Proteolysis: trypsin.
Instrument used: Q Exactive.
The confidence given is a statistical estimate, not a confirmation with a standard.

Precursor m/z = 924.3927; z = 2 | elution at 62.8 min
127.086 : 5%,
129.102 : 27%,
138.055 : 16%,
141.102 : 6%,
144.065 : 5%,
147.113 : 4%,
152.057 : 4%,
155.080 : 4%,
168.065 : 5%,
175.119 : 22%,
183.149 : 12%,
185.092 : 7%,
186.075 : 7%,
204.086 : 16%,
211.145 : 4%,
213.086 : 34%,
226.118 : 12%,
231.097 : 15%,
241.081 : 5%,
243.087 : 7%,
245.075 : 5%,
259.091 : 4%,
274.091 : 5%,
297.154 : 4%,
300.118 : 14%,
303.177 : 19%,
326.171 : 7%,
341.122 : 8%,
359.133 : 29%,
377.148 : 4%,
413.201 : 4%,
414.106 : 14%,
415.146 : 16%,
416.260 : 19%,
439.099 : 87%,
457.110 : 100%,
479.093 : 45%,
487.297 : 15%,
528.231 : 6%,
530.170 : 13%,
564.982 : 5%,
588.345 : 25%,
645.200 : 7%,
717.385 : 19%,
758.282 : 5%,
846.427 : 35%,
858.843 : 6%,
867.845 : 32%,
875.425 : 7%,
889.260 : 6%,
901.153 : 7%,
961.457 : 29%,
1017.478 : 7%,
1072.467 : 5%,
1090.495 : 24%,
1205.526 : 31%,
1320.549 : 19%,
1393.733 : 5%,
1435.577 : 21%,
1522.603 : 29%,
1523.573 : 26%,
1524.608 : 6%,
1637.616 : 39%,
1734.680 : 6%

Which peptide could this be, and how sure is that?
LPDSDDDEDEETAIQR
Confidence: high, 99%

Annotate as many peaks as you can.
175.119: y1, 183.149: a2, 185.092: int PD-CO, 211.145: b2, 213.086: int PD, 231.097: int ET, 241.081: int EE-H2O, 245.075: int DE, 259.091: int EE, 300.118: int PDS, 303.177: y2, 326.171: b3, 413.201: b4, 415.146: int PDSD, 416.260: y3, 487.297: y4, 528.231: b5, 530.170: int PDSDD, 588.345: y5, 645.200: int PDSDDD, 717.385: y6, 758.282: b7, 846.427: y7, 858.843: y15-H2O 2+, 867.845: y15 2+, 961.457: y8, 1090.495: y9, 1205.526: y10, 1320.549: y11, 1435.577: y12, 1522.603: y13, 1637.616: y14, 1734.680: y15

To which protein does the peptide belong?
Abscission/NoCut checkpoint regulator (ZFYVE19, A0A1D5QII7, Macaca mulatta), residues 349 to 364.